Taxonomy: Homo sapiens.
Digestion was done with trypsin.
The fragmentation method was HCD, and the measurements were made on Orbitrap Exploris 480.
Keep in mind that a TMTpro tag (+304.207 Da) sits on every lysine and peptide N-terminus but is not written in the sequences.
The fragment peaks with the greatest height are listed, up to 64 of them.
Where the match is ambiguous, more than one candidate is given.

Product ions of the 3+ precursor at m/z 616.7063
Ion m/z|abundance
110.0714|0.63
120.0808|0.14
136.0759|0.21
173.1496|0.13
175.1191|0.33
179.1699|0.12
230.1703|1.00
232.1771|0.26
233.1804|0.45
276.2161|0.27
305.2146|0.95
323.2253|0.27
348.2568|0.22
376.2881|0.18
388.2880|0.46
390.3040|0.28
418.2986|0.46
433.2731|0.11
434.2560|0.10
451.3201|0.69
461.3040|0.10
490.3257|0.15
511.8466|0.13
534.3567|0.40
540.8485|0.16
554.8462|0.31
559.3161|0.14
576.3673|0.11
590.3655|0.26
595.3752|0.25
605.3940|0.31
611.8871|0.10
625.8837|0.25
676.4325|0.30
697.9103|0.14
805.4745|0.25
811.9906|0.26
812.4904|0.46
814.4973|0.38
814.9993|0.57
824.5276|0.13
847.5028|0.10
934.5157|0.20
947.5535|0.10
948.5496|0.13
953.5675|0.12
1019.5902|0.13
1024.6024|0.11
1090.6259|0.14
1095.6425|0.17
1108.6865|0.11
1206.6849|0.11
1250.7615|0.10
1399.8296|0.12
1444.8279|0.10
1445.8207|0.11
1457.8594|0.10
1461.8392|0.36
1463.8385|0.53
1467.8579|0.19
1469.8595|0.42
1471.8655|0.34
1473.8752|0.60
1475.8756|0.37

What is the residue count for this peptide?
8 residues in total.

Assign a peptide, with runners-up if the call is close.
LKEEAAM[Oxidation]K
P(correct): 0.99

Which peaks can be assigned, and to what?
y1	451.32
b1	418.30
b3++	490.33
b4	1108.69
b4++	554.85
b5++	590.37
b6	1250.76
b6++	625.88
y2-CH4SO	534.36
y3-CH4SO	605.39
y4-CH4SO	676.43
y5-CH4SO	805.47
y6-CH4SO	934.52
a1	390.30
parent-CH4SO+++	595.38
tag ion	305.21

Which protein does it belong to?
Protein FAM162A (FAM162A, Q96A26), residues 143 to 150.

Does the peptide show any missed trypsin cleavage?
1, located after K2.

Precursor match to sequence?
That is an error of -2.0 ppm, since the calculated m/z is 616.7075.

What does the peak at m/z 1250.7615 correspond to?
m/z 1250.7615 is b6: the first 6 residues (LKEEAA), charge 1+.